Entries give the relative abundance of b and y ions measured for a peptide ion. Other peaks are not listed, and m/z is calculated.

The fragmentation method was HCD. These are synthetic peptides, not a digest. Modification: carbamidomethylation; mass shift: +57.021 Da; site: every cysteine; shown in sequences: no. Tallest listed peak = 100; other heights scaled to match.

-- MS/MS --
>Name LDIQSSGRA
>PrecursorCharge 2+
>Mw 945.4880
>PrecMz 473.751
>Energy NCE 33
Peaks
mz:229.118 int:33 b2+
mz:303.178 int:4 y3+
mz:342.202 int:4 b3+
mz:359.696 int:2 y7++
mz:390.210 int:19 y4+
mz:477.242 int:100 y5+
mz:605.300 int:95 y6+
mz:701.346 int:2 b7+
mz:718.384 int:39 y7+
mz:833.411 int:35 y8+

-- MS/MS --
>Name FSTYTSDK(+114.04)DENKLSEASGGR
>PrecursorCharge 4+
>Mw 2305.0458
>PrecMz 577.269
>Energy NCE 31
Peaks
mz:175.119 int:7 y1+
mz:188.601 int:4 y4++
mz:235.108 int:35 b2+
mz:289.162 int:26 y3+
mz:336.155 int:3 b3+
mz:376.194 int:56 y4+
mz:447.231 int:56 y5+
mz:452.746 int:8 y9++
mz:509.767 int:13 y10++
mz:540.592 int:5 y14+++
mz:574.289 int:14 y11++
mz:576.274 int:34 y6+
mz:603.285 int:17 y16+++
mz:631.802 int:33 y12++
mz:657.640 int:26 y17+++
mz:663.306 int:75 y7+
mz:673.304 int:4 b17+++
mz:691.322 int:12 y18+++
mz:720.333 int:16 y19+++
mz:752.871 int:25 y13++
mz:776.390 int:33 y8+
mz:810.385 int:25 y14++
mz:853.901 int:60 y15++
mz:904.424 int:100 y16++
mz:985.956 int:24 y17++

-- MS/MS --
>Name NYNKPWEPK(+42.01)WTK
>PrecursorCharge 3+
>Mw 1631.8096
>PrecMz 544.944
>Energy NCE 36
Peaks
mz:147.113 int:17 y1+
mz:248.160 int:13 y2+
mz:278.114 int:10 b2+
mz:351.203 int:33 y5++
mz:392.156 int:1 b3+
mz:434.240 int:26 y3+
mz:557.290 int:12 y8++
mz:604.345 int:15 y4+
mz:621.338 int:9 y9++
mz:678.359 int:3 y10++
mz:701.398 int:100 y5+
mz:830.441 int:12 y6+
mz:1016.520 int:10 y7+
mz:1113.573 int:39 y8+